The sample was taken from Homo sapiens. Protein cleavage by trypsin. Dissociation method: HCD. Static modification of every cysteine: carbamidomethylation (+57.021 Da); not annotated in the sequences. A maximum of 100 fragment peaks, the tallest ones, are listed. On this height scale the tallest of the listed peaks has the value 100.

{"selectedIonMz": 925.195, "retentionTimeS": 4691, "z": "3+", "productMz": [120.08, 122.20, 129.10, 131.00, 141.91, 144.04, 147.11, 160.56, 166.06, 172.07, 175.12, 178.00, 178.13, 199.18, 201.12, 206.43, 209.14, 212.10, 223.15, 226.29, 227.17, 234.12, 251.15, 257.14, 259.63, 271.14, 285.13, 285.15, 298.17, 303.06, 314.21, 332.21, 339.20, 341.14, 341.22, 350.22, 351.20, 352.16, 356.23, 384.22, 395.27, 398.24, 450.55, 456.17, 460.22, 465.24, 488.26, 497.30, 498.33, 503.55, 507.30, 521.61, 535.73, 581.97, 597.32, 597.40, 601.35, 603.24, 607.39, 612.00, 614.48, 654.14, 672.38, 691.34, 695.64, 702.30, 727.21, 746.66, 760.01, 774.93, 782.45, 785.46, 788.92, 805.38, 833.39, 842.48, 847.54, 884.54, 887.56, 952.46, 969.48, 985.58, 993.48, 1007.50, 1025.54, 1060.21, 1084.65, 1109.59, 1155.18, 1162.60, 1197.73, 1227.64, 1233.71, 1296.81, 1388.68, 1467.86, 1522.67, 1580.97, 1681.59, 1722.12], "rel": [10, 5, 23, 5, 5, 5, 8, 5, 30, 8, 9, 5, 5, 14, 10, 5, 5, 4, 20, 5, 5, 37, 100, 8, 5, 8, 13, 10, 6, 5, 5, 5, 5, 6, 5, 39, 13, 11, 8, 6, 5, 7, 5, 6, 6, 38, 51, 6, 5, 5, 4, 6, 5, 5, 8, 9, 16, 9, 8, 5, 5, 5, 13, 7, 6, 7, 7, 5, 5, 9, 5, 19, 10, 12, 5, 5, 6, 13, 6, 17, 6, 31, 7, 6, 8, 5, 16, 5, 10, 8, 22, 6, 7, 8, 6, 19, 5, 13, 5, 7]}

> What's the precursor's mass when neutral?
The neutral mass is 2772.563 Da, from (m/z − 1.00728) × 3.

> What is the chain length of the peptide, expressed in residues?
Residues: 25.

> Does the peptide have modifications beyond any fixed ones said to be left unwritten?
The answer is no.

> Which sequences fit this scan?
1) LHVDPENFKLLGNVLVTVLAIHFGK (almost certain, 99%)

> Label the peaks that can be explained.
  120.08 immonium F
  129.10 y1-H2O
  147.11 y1
  172.07 int GN
  199.18 int LL-CO
  201.12 int VT
  223.15 a2
  227.17 int LL
  251.15 b2
  257.14 int HF-CO
  271.14 int GNV
  285.13 int HF
  285.15 int LGN
  314.21 int LVT
  332.21 b3-H2O
  341.14 int PEN
  350.22 b3
  351.20 y3
  352.16 int HVD
  384.22 int LGNV
  398.24 int LLGN
  456.17 int DPEN
  465.24 b4
  488.26 y4
  597.32 b10++
  601.35 y5
  672.38 y6
  691.34 b6
  785.46 y7
  788.92 b14++
  805.38 b7
  884.54 y8
  952.46 b8
  985.58 y9
  1084.65 y10
  1155.18 y21++
  1197.73 y11
  1296.81 y12
  1467.86 y14
  1580.97 y15

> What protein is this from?
Hemoglobin subunit gamma-2 (HBG2, P69892), residues 97 to 121; it is shared, with other genes numbering 1.

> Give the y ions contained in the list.
y1, y3, y4, y5, y6, y7, y8, y9, y10, y11, y12, y14, y15 and y21.

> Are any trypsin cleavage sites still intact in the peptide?
1 missed: after K9.

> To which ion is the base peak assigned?
It is b2 at m/z 251.15: the first 2 residues (LH), charge 1+.